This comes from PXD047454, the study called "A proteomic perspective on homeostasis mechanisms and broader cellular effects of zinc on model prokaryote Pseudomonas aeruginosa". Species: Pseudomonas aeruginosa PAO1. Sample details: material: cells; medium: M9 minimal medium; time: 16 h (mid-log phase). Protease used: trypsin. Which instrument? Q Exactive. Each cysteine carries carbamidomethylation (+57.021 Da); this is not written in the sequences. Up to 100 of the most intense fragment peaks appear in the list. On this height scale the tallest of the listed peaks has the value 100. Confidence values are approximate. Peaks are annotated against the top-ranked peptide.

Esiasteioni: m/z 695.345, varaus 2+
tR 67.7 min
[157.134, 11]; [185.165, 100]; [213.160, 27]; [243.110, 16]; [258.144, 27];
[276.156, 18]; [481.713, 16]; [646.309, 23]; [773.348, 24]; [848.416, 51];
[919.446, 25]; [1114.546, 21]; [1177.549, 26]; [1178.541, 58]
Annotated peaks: 276.156 is y2 +EK, 848.416 is y8, 919.446 is y9 +A, 1177.549 is y11 +EE, 213.160 is b2 +VI, 1114.546 is b11, 258.144 is y2-18, 185.165 is a2
Rank 1: VIEEAPAPGIDEK plus a sodium ion in place of a proton (+21.982 Da), site not determined, 0.40
Measured neutral mass: 1388.675 Da